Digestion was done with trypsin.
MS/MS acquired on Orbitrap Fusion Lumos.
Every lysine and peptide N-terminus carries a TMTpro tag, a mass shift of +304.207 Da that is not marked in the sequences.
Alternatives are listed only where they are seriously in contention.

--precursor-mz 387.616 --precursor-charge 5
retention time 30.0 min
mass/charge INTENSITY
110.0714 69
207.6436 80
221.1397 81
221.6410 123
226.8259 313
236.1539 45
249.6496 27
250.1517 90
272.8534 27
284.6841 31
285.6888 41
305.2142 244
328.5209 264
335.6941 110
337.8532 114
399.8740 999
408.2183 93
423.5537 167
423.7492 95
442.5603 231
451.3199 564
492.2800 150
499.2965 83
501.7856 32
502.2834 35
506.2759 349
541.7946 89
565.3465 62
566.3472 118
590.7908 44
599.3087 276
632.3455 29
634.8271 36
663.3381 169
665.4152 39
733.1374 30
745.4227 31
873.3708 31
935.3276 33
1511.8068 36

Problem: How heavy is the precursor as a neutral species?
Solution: The calculation (m/z − 1.00728) × 5 returns 1933.044 Da.

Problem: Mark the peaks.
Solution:
451.3199 → y1 +K
221.6410 → b1 2+ +H
506.2759 → b5 2+
337.8532 → b5 3+
541.7946 → b6 2+ +A
599.3087 → b7 2+ +D
399.8740 → b7 3+
634.8271 → b8 2+ +A
423.5537 → b8 3+
663.3381 → b9 2+ +G
442.5603 → b9 3+
590.7908 → b7-NH3 2+
110.0714 → Imm-H
305.2142 → tag ion

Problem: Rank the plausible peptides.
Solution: HREFHADAGSAK [strong, 95%]